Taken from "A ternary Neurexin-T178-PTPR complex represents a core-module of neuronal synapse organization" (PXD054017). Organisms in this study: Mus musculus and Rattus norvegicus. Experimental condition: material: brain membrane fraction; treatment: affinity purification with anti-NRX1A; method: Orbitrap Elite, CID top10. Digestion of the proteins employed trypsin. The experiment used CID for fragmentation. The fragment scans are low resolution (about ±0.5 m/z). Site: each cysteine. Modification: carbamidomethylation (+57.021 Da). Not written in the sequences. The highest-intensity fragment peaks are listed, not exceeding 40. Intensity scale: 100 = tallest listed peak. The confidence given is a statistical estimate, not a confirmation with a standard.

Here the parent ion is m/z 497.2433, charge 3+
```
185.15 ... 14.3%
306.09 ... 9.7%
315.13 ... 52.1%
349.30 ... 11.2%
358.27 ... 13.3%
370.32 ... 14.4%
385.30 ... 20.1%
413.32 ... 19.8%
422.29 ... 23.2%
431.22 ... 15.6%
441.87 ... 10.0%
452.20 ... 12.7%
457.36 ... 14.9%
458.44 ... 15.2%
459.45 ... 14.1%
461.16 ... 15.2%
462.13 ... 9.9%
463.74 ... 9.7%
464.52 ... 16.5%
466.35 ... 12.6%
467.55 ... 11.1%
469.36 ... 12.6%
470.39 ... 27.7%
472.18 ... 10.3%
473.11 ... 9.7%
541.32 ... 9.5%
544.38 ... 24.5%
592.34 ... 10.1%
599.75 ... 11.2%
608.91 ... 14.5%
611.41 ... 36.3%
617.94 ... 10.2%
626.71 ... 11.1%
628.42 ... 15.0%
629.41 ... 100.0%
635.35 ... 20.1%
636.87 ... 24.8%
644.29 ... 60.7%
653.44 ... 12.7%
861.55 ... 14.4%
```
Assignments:
185.15	b2
315.13	y5^2+ or b7-18^2+
358.27	b8-18^2+
385.30	b4
413.32	y3-18
431.22	y3 or b9^2+
466.35	y8^2+
541.32	b6-18
611.41	y5-18
617.94	y11^2+
629.41	y5
644.29	y12-18^2+
653.44	y12^2+
861.55	b9
Sequences that fit: {"LAAESSSSQPTQQR": "99%"}
Molecular formula: C59H100N20O25
Calculated mass: 1488.7168 Da